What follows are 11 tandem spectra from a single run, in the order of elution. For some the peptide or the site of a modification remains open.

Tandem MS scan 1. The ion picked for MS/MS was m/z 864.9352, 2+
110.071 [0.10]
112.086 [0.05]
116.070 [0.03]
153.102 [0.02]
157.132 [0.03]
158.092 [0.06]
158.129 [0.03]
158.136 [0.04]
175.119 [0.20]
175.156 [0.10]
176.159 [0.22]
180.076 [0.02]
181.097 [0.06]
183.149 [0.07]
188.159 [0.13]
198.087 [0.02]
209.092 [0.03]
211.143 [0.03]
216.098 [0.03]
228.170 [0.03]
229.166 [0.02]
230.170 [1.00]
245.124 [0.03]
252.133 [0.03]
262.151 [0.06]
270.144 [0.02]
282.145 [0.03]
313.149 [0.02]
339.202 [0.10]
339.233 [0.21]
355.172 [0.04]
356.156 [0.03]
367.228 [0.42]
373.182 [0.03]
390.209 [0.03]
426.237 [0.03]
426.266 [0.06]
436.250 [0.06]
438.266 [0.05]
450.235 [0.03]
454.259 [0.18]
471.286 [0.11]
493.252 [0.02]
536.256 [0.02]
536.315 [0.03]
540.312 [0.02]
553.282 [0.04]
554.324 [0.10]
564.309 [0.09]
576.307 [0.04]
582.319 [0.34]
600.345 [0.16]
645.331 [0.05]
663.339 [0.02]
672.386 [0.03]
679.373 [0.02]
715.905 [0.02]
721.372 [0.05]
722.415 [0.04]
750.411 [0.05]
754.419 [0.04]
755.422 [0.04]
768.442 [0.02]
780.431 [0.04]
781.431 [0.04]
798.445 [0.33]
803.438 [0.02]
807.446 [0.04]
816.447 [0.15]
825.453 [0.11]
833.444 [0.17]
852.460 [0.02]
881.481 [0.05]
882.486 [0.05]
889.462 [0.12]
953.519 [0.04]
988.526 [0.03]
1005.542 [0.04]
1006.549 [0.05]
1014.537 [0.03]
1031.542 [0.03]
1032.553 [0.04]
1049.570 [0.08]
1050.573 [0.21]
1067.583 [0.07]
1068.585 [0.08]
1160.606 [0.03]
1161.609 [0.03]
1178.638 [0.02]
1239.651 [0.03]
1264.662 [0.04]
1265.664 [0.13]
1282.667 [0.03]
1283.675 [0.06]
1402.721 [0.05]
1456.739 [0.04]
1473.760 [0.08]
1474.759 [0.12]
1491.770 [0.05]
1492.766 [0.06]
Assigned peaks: 175.119 = y1 +R | 262.151 = y2 +S | 390.209 = y3 +Q | 600.345 = y5 +PL | 798.445 = y7 +PT | 367.228 = b1 +[+229.1629]-H | 454.259 = b2 +S | 582.319 = b3 +Q | 679.373 = b4 +P | 750.411 = b5 +A | 158.092 = y1-NH3 | 245.124 = y2-NH3 | 373.182 = y3-NH3 | 780.431 = y7-H2O | 881.481 = y8-H3PO4 | 1049.570 = y10-H3PO4 | 1264.662 = y12-H3PO4 | 436.250 = b2-H2O | 564.309 = b3-H2O | 833.444 = b6-H3PO4 | 1031.542 = b8-H3PO4 | 339.233 = a1 | 426.266 = a2 | 554.324 = a3 | 722.415 = a5 | 313.149 = int. SQP | 339.202 = int. PLQ | 426.237 = int. PLQS | 110.071 = immonium H | 112.086 = immonium R-NH3 | 230.170 = whole tag | 882.486 = y8-H3PO4 isotope | 1032.553 = b8-H3PO4 isotope
Candidate: [+229.1629]-HSQPAT[+79.9663]PTPLQSR (0.98)
Precursor mass error: -0.0 ppm
Bonds covered: 10 of 12

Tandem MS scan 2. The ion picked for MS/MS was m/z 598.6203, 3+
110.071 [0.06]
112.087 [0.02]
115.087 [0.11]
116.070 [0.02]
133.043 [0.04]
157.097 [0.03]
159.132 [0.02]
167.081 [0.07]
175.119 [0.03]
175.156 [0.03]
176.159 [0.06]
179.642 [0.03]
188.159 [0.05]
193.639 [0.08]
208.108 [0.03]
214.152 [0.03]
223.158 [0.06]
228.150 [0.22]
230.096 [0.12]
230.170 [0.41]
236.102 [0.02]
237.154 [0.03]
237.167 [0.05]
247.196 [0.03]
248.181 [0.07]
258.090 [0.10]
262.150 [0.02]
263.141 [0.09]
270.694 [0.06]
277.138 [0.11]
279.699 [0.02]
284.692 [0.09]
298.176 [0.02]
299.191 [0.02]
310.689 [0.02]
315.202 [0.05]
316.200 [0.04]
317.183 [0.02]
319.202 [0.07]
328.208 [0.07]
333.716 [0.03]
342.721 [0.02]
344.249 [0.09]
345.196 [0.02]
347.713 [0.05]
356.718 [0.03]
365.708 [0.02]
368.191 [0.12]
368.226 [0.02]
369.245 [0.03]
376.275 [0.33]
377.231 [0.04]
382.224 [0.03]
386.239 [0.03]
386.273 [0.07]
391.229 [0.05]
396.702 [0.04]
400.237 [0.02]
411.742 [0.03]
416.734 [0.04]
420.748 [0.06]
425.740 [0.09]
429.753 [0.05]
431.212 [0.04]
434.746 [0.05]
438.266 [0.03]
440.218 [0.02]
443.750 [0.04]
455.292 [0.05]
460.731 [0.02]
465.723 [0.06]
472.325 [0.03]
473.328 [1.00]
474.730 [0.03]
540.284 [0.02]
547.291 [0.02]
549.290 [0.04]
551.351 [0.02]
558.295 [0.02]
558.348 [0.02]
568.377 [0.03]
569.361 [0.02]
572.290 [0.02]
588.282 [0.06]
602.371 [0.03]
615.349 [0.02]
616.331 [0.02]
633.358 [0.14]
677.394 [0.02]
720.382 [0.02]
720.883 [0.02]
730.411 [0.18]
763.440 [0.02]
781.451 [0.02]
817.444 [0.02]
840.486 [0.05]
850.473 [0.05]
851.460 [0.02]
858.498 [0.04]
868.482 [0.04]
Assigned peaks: 376.275 = y1 +K[+229.1629] | 473.328 = y2 +P | 237.167 = y2++ | 633.358 = y3 +C[+57.0215] | 317.183 = y3++ | 730.411 = y4 +P | 365.708 = y4++ | 817.444 = y5 +S | 386.273 = b1 +[+229.1629]-R | 193.639 = b1++ | 277.138 = b2++ +S[+79.9663] | 615.349 = y3-H2O | 616.331 = y3-NH3 | 455.292 = b2-H3PO4 | 228.150 = b2-H3PO4++ | 568.377 = b3-H3PO4 | 284.692 = b3-H3PO4++ | 368.191 = b4-H3PO4++ | 396.702 = b5-H3PO4++ | 440.218 = b6-H3PO4++ | 230.096 = int. PC[+57.0215]-CO | 258.090 = int. PC[+57.0215] | 112.087 = immonium R-NH3 | 133.043 = immonium C(cam) | 230.170 = whole tag
Candidate: [+229.1629]-RS[+79.9663]LS[+79.9663]GSSPC[+57.0215]PK[+229.1629] (0.60); alternatively [+229.1629]-RS[+79.9663]LSGS[+79.9663]SPC[+57.0215]PK[+229.1629] (0.30)

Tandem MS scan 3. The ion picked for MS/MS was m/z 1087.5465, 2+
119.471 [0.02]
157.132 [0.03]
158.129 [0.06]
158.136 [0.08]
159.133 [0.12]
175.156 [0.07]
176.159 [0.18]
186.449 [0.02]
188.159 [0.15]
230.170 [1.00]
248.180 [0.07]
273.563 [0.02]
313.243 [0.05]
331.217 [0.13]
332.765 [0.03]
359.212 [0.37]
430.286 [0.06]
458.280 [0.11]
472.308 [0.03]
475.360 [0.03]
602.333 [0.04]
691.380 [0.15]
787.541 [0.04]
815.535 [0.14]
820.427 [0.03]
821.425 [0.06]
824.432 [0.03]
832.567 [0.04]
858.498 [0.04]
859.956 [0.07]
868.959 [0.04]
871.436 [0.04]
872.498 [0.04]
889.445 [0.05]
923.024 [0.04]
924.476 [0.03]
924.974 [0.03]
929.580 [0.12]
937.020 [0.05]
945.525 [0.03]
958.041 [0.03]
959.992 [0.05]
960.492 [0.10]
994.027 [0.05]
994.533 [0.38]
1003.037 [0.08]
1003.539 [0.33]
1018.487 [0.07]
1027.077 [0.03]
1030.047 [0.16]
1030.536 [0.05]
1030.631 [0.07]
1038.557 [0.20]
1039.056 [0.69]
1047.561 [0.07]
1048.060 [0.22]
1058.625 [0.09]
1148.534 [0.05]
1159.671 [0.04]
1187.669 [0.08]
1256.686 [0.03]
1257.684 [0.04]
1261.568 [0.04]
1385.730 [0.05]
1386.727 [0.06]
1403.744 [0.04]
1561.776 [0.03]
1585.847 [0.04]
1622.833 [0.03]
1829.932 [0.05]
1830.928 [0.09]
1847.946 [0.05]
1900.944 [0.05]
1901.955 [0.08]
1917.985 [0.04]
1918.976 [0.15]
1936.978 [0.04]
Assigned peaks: 691.380 = y4 | 820.427 = y5 +E | 359.212 = b1 +[+229.1629]-E | 458.280 = b2 +V | 815.535 = b3 +K[+229.1629] | 929.580 = b4 +N | 1058.625 = b5 +E | 1187.669 = b6 +E | 889.445 = y6-H3PO4 | 1018.487 = y7-H3PO4 | 1261.568 = y9-H3PO4 | 1256.686 = b7-H3PO4 | 1385.730 = b8-H3PO4 | 994.027 = b11-H3PO4++ | 331.217 = a1 | 430.286 = a2 | 787.541 = a3 | 1030.631 = a5 | 1159.671 = a6 | 1038.557 = precursor-H3PO4++ | 602.333 = int. K[+229.1629]ED | 230.170 = whole tag | 1257.684 = b7-H3PO4 isotope | 1386.727 = b8-H3PO4 isotope
Candidate: [+229.1629]-EVK[+229.1629]NEES[+79.9663]EK[+229.1629]EDA (0.99)
Precursor mass error: +1.1 ppm
Bonds covered: 8 of 11

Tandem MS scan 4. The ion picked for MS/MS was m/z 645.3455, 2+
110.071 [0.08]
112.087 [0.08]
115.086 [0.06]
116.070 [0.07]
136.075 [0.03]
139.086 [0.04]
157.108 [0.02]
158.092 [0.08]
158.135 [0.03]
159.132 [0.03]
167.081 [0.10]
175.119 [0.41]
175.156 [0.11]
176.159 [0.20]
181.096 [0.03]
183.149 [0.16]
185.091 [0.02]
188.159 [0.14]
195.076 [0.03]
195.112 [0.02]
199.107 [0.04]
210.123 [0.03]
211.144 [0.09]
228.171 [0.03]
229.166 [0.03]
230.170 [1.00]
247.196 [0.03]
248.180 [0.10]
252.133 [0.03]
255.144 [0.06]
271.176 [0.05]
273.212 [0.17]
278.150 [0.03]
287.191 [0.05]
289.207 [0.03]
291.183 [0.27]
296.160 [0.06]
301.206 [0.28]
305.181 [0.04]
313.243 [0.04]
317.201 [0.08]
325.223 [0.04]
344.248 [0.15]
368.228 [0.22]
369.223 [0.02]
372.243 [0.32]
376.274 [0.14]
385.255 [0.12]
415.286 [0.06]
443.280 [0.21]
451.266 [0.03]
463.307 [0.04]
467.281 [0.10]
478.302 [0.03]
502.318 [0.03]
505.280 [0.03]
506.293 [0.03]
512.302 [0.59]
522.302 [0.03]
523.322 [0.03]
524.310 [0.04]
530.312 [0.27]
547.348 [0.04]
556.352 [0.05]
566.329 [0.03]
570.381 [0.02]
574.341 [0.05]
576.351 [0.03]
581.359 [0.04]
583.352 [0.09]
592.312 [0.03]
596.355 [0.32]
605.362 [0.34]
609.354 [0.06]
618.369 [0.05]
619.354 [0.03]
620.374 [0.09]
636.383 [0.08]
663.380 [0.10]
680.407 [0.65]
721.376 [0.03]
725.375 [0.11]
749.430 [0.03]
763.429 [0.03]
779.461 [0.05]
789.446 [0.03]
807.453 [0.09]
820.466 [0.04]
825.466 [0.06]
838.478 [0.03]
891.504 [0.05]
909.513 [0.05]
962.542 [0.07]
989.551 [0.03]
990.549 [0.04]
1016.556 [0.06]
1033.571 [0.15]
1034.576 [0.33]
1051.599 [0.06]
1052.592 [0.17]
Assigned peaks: 175.119 = y1 +R | 385.255 = y3 +PI | 583.352 = y5 +PT | 680.407 = y6 +P | 301.206 = b1 +[+229.1629]-A | 372.243 = b2 +A | 443.280 = b3 +A | 157.108 = y1-H2O | 158.092 = y1-NH3 | 271.176 = y2-NH3 | 368.228 = y3-NH3 | 566.329 = y5-NH3 | 663.380 = y6-NH3 | 749.430 = y7-H3PO4 | 820.466 = y8-H3PO4 | 891.504 = y9-H3PO4 | 512.302 = b4-H3PO4 | 609.354 = b5-H3PO4 | 807.453 = b7-H3PO4 | 273.212 = a1 | 344.248 = a2 | 415.286 = a3 | 596.355 = precursor-H3PO4++ | 278.150 = int. PPT-H2O | 296.160 = int. PPT | 506.293 = int. PPTPI | 112.087 = immonium R-NH3 | 230.170 = whole tag
Candidate: [+229.1629]-AAAS[+79.9663]PPTPIR (0.99)
Precursor mass error: +1.6 ppm
Bonds covered: 7 of 9

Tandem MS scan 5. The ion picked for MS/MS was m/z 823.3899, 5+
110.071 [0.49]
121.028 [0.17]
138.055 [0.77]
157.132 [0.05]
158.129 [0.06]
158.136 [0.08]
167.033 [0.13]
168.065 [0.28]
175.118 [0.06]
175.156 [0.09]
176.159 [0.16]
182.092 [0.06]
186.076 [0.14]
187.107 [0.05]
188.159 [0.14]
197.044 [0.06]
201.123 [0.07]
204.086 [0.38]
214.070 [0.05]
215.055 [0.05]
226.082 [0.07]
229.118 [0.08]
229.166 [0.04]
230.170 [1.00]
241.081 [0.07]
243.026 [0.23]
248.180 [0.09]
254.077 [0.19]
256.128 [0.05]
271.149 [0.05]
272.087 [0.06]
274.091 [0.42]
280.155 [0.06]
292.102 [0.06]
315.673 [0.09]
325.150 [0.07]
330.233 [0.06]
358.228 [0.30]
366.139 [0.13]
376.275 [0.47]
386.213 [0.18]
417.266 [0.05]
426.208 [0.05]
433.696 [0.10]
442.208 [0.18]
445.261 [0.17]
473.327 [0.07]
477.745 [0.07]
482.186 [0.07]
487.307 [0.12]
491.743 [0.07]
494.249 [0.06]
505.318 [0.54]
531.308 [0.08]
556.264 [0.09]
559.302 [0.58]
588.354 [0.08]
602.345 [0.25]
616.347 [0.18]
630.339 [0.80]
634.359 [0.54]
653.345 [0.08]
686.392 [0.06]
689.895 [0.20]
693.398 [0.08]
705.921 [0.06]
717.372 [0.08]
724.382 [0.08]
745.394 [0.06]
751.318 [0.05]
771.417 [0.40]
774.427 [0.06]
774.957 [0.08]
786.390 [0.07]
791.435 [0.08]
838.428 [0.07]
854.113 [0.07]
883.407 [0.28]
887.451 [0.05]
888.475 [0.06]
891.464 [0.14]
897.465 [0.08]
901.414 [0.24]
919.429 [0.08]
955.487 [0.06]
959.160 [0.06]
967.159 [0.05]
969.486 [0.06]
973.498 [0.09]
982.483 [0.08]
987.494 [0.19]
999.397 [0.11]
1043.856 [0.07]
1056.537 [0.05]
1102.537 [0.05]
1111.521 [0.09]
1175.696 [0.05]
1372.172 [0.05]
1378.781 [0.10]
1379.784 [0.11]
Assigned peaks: 376.275 = y1 +K[+229.1629] | 505.318 = y2 +E | 634.359 = y3 +E | 771.417 = y4 +H | 386.213 = y4++ | 987.494 = y6 +TD | 494.249 = y6++ | 838.428 = y10++ | 358.228 = b1 +[+229.1629]-Q | 445.261 = b2 +S | 559.302 = b3 +N | 630.339 = b4 +A | 717.372 = b5 +S | 999.397 = b7 +S[+79.9663]D | 487.307 = y2-H2O | 616.347 = y3-H2O | 969.486 = y6-H2O | 786.390 = b6-H3PO4 | 901.414 = b7-H3PO4 | 330.233 = a1 | 417.266 = a2 | 531.308 = a3 | 602.345 = a4 | 745.394 = int. EEK[+229.1629]E | 110.071 = immonium H | 230.170 = whole tag
Candidate: [+229.1629]-QSNASS[+79.9663]DVEVEEK[+229.1629]ET[+79.9663]SVSK[+229.1629]EDTDHEEK[+229.1629] (0.35); alternatively [+229.1629]-QSNASS[+79.9663]DVEVEEK[+229.1629]ETS[+79.9663]VSK[+229.1629]EDTDHEEK[+229.1629] (0.35); alternatively [+229.1629]-QSNASSDVEVEEK[+229.1629]ET[+79.9663]S[+79.9663]VSK[+229.1629]EDTDHEEK[+229.1629] (0.15); alternatively other (0.15)

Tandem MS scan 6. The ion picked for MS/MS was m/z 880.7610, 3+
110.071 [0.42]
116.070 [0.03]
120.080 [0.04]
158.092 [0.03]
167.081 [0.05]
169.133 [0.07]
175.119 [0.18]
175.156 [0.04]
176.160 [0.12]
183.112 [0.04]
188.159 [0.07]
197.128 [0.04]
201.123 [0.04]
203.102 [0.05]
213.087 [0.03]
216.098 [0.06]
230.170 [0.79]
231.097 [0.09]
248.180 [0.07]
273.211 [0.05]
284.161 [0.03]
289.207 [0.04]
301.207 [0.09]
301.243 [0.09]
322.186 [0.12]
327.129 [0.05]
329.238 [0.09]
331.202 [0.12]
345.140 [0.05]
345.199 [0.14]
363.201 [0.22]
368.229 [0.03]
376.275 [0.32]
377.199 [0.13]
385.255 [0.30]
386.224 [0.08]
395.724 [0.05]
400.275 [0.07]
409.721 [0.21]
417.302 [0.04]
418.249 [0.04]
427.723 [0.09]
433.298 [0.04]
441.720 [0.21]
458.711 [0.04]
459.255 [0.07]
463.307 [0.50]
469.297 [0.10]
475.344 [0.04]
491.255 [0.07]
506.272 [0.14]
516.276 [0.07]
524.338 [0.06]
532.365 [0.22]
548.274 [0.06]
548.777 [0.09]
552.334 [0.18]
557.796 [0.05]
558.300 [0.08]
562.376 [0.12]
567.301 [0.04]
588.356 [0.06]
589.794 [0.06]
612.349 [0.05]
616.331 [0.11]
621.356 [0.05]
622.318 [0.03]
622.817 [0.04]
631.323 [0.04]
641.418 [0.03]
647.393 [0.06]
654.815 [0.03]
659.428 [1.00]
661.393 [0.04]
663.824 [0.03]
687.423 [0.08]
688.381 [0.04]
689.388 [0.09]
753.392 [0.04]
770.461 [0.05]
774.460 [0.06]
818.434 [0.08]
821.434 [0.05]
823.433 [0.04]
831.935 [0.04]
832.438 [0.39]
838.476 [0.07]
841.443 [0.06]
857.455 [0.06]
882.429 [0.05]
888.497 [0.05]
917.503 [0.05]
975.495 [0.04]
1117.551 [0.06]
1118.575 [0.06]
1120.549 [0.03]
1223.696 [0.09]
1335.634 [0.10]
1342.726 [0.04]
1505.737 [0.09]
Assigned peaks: 376.275 = y1 +K[+229.1629] | 463.307 = y2 +S | 562.376 = y3 +V | 659.428 = y4 +P | 774.460 = y5 +D | 888.497 = y6 +N | 301.207 = b1 +[+229.1629]-A | 400.275 = b2 +V | 641.418 = y4-H2O | 469.297 = b3-H3PO4 | 616.331 = b4-H3PO4 | 753.392 = b5-H3PO4 | 377.199 = b5-H3PO4++ | 882.429 = b6-H3PO4 | 441.720 = b6-H3PO4++ | 491.255 = b7-H3PO4++ | 548.274 = b8-H3PO4++ | 273.211 = a1 | 284.161 = int. PVS | 327.129 = int. NDP | 345.140 = int. NTE | 110.071 = immonium H | 230.170 = whole tag
Candidate: [+229.1629]-AVS[+79.9663]M[+15.9949]HEVNTEVTENDPVSK[+229.1629] (0.99)
Precursor mass error: +2.1 ppm
Bonds covered: 8 of 18

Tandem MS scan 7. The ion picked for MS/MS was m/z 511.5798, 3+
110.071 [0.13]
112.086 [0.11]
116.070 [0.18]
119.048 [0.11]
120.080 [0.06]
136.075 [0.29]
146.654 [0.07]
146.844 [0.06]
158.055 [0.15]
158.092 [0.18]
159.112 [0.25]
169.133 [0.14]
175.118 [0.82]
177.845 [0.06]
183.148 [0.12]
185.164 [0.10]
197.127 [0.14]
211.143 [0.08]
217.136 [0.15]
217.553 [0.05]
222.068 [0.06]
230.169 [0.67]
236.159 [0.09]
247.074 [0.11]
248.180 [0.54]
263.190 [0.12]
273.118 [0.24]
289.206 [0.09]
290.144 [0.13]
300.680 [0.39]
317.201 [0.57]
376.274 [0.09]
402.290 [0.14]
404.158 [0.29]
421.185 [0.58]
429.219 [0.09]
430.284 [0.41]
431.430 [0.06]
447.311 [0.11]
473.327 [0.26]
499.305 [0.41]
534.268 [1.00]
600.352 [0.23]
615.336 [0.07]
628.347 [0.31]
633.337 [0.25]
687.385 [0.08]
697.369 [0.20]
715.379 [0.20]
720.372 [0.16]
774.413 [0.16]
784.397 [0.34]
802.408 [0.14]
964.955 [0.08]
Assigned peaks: 175.118 = y1 +R | 290.144 = y2 +D | 421.185 = y3 +M | 534.268 = y4 +I | 633.337 = y5 +V | 720.372 = y6 +S | 317.201 = b1 +[+229.1629]-S | 430.284 = b2 +L | 158.092 = y1-NH3 | 273.118 = y2-NH3 | 404.158 = y3-NH3 | 499.305 = b3-H3PO4 | 628.347 = b4-H3PO4 | 715.379 = b5-H3PO4 | 802.408 = b6-H3PO4 | 289.206 = a1 | 402.290 = a2 | 247.074 = int. MD | 112.086 = immonium R-NH3 | 230.169 = whole tag
Candidate: [+229.1629]-SLS[+79.9663]ESSVIMDR (0.70); alternatively [+229.1629]-SLSES[+79.9663]SVIMDR (0.30)

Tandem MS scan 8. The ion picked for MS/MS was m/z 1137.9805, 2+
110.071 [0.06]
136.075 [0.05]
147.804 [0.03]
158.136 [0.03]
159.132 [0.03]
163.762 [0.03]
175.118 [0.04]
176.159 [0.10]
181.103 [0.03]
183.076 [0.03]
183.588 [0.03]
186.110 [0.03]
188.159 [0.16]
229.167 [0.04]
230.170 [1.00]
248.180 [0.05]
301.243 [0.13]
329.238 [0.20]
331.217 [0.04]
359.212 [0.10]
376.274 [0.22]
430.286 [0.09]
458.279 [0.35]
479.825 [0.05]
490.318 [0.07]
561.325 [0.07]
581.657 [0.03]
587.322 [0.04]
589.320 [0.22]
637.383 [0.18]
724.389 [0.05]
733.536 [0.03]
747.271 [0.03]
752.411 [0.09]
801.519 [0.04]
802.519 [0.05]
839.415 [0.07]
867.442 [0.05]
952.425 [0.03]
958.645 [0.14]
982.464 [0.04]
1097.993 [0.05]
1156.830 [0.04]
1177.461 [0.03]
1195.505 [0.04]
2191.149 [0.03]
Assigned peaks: 376.274 = y1 +K[+229.1629] | 490.318 = y2 +N | 637.383 = y3 +F | 752.411 = y4 +D | 867.442 = y5 +D | 982.464 = y6 +D | 329.238 = b1 +[+229.1629]-V | 458.279 = b2 +E | 589.320 = b3 +M | 839.415 = b5 +YS | 1195.505 = b9-H3PO4 | 301.243 = a1 | 430.286 = a2 | 561.325 = a3 | 136.075 = immonium Y | 230.170 = whole tag
Candidate: [+229.1629]-VEMYSGS[+79.9663]DDDDDFNK[+229.1629] (0.95)
Precursor mass error: +1.0 ppm
Bonds covered: 10 of 14

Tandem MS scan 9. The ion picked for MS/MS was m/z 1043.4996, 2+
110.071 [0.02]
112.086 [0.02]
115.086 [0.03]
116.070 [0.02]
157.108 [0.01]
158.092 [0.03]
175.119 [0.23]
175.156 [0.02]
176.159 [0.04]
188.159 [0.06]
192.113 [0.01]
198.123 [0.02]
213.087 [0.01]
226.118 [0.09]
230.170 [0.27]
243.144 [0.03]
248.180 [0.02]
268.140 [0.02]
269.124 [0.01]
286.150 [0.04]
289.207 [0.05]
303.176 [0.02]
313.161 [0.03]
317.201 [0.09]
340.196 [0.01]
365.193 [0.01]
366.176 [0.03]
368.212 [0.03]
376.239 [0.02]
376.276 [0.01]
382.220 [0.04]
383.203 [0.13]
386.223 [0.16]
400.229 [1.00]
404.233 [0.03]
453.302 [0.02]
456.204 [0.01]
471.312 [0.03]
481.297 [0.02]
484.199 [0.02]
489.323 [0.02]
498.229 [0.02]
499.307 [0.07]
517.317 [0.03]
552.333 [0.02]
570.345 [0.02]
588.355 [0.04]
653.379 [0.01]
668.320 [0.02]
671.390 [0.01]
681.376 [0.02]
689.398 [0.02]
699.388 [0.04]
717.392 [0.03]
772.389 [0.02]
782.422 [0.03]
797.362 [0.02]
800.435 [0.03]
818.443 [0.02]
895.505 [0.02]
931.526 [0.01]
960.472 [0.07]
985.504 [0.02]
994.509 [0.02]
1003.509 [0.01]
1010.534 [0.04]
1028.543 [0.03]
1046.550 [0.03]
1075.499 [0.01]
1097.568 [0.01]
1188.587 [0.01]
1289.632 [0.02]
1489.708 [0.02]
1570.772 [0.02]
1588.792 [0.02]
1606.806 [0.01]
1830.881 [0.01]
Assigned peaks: 175.119 = y1 +R | 303.176 = y2 +Q | 400.229 = y3 +P | 772.389 = y7 | 960.472 = y9 +ST | 1075.499 = y10 +D | 1188.587 = y11 +L | 1289.632 = y12 +T | 1489.708 = y14 +AE | 317.201 = b1 +[+229.1629]-S | 484.199 = b2 +S[+79.9663] | 668.320 = b4 +LA | 797.362 = b5 +E | 157.108 = y1-H2O | 158.092 = y1-NH3 | 286.150 = y2-NH3 | 382.220 = y3-H2O | 383.203 = y3-NH3 | 498.229 = y4-NH3 | 386.223 = b2-H3PO4 | 499.307 = b3-H3PO4 | 570.345 = b4-H3PO4 | 699.388 = b5-H3PO4 | 800.435 = b6-H3PO4 | 1028.543 = b8-H3PO4 | 1588.792 = b14-H3PO4 | 289.207 = a1 | 456.204 = a2 | 994.509 = precursor-H3PO4++ | 198.123 = int. PQ-CO | 213.087 = int. DP | 226.118 = int. PQ | 112.086 = immonium R-NH3 | 230.170 = whole tag
Candidate: [+229.1629]-SS[+79.9663]LAETLDSTGSLDPQR (0.98)
Precursor mass error: +0.8 ppm
Bonds covered: 12 of 16

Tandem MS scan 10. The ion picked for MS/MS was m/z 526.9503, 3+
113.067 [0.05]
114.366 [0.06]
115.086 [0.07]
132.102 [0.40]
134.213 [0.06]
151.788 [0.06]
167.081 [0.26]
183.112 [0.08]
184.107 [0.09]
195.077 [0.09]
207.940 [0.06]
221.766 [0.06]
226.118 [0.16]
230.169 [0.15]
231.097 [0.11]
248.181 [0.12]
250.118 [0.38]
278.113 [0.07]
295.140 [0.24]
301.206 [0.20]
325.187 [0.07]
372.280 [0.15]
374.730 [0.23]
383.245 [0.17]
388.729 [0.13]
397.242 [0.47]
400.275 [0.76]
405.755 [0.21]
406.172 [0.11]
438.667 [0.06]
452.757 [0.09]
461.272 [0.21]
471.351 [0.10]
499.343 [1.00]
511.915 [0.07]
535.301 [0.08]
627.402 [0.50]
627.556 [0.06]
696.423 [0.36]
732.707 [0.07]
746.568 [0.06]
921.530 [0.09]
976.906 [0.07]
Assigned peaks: 132.102 = y1 +L | 301.206 = b1 +[+229.1629]-A | 400.275 = b2 +V | 499.343 = b3 +V | 627.402 = b4 +Q | 696.423 = b5-H3PO4 | 921.530 = b7-H3PO4 | 372.280 = a2 | 471.351 = a3 | 226.118 = int. PQ | 231.097 = int. TE | 325.187 = int. PQV | 230.169 = whole tag
Candidate: [+229.1629]-AVVQS[+79.9663]PQVTEVL (0.99)
Precursor mass error: +1.4 ppm
Bonds covered: 5 of 11

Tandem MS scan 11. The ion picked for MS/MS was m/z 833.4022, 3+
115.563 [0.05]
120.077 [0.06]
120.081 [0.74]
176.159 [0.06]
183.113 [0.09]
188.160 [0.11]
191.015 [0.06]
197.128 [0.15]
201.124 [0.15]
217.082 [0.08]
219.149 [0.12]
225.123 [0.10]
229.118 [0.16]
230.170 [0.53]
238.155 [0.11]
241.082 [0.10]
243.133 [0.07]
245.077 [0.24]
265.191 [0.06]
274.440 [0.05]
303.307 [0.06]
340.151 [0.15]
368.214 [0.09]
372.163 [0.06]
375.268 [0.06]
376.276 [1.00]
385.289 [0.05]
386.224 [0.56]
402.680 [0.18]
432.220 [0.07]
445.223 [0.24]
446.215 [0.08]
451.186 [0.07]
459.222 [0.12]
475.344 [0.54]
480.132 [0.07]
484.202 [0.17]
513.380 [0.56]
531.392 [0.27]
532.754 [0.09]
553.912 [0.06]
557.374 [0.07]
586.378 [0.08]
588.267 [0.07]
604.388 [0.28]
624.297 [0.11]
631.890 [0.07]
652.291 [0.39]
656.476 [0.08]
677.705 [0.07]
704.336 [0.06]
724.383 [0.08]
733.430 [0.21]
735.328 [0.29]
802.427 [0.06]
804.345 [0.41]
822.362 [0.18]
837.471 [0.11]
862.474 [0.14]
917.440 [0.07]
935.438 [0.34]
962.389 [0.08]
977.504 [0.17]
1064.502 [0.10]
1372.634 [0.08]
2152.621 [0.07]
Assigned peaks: 376.276 = y1 +K[+229.1629] | 475.344 = y2 +V | 604.388 = y3 +E | 733.430 = y4 +E | 862.474 = y5 +E | 977.504 = y6 +D | 484.202 = b2 +[+229.1629]-SS[+79.9663] | 652.291 = b4 +PA | 586.378 = y3-H2O | 724.383 = y10-H2O++ | 386.224 = b2-H3PO4 | 735.328 = b5-H3PO4 | 822.362 = b6-H3PO4 | 935.438 = b7-H3PO4 | 624.297 = a4 | 183.113 = int. SL-H2O | 201.124 = int. SL | 217.082 = int. DE-CO | 225.123 = int. EL-H2O | 229.118 = int. VE | 243.133 = int. EL | 245.077 = int. DE | 120.081 = immonium F | 230.170 = whole tag
Candidate: [+229.1629]-SS[+79.9663]PAT[+79.9663]SLFVELDEEEVK[+229.1629] (0.40); alternatively [+229.1629]-SS[+79.9663]PATS[+79.9663]LFVELDEEEVK[+229.1629] (0.40); alternatively other (0.20)

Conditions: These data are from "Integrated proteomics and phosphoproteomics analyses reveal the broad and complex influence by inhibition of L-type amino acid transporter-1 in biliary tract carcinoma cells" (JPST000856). This sample is of Homo sapiens origin. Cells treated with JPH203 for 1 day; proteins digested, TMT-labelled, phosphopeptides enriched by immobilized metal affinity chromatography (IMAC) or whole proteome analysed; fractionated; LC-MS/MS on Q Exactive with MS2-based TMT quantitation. Recorded for this sample: strain: KKU-100; material: biliary tract cancer cells; extract: IMAC phosphopeptide enrichment. enzyme=trypsin. Data were collected on Q Exactive.